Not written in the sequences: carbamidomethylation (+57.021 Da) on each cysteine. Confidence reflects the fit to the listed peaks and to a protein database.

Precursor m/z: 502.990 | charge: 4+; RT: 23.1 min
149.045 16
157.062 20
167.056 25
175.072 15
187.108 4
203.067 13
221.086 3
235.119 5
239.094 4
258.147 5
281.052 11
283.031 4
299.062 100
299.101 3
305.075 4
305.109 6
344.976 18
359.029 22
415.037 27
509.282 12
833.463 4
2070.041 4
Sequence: SDSDVFASEHTPNIPHQK, probability 60%
Fragment ions:
175.072 → a2+
203.067 → b2+
509.282 → y4+
258.147 → y2-NH3+
833.463 → y7+

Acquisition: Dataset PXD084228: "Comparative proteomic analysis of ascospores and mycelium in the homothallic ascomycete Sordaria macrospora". Biological source: Sordaria macrospora. Protease for the digest: trypsin. How were the spectra acquired? On Q Exactive HF, using HCD.